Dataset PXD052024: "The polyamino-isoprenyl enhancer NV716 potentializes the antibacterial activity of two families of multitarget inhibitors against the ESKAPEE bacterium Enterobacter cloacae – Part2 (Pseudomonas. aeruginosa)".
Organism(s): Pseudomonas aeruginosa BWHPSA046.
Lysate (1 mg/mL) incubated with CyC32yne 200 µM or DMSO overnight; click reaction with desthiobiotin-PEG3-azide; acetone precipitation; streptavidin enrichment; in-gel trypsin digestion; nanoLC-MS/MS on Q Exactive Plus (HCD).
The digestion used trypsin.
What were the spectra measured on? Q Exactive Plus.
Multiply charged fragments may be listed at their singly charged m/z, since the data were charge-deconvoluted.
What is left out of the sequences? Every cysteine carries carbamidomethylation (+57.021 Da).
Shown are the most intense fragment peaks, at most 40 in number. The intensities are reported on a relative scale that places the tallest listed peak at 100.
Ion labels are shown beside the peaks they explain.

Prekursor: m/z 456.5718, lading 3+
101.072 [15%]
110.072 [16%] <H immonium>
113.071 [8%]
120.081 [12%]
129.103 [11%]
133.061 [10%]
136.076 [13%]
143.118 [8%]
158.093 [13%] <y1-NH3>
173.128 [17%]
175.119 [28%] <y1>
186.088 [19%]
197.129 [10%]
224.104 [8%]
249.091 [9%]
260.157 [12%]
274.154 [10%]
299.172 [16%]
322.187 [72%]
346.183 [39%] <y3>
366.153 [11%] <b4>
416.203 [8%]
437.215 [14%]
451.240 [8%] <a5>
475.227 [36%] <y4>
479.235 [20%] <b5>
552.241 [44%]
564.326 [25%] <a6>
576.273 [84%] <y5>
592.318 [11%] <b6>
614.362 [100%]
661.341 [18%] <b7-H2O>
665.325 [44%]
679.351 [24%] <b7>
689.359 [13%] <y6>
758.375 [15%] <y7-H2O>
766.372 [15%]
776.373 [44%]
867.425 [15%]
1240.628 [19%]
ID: GGHNLLSLTENGR 99%
Modified residues: none
Formula: C56H94N20O20
Mass error: -1.3 ppm
Bond coverage: 8 of 12
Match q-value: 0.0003
Organism: Pseudomonas aeruginosa
Neutral mass: 1366.694 Da
Residues the ladder does not order: G1-N4, N11-G12